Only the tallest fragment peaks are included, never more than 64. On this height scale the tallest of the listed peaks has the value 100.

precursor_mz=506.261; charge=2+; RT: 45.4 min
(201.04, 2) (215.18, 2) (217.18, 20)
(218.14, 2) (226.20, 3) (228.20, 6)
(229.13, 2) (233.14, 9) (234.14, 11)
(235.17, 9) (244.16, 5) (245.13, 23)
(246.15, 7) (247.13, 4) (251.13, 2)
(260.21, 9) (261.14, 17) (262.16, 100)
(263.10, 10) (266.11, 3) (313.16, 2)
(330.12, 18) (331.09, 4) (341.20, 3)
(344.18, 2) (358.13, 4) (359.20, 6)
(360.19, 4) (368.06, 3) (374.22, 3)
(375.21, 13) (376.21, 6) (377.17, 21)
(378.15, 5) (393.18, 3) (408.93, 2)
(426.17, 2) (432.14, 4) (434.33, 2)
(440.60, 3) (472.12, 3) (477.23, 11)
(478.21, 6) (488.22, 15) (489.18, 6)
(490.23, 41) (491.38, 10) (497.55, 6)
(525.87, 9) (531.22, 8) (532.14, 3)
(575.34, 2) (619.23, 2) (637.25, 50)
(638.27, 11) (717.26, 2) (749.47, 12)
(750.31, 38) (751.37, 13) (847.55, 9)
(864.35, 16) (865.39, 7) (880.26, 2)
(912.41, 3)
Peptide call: FNIFLDDK
How sure: almost certain
Mods: none; Intensity explained: 58%; Backbone bonds with an ion: 7 of 7; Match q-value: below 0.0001; Protein: Regulatory protein RecX (recX, O31575); Species: Bacillus subtilis; Precursor neutral mass: 1010.507 Da; Residues the ladder does not order: none
Fragment matches: 234.14 is a2 | 245.13 is y2-NH3 or b2-NH3 | 262.16 is y2 | 358.13 is b3-NH3 | 359.20 is y3-H2O | 375.21 is b3 | 377.17 is y3 | 378.15 is y3 isotope | 490.23 is y4 | 491.38 is y4 isotope | 619.23 is y5-H2O | 637.25 is y5 | 638.27 is y5 isotope | 750.31 is y6 | 751.37 is y6 isotope | 864.35 is y7 | 865.39 is b7

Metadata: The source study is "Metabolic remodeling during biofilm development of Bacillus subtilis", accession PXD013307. Sampled organism(s): Bacillus subtilis subsp. subtilis NCIB 3610 = ATCC 6051 = DSM 10. Conditions of this sample: strain: NCIB 3610; material: pellicle biofilm cells; time: 28 h. The peptides come from proteins digested with trypsin. The method of fragmentation was HCD. The fragment scans are low resolution (about ±0.5 m/z).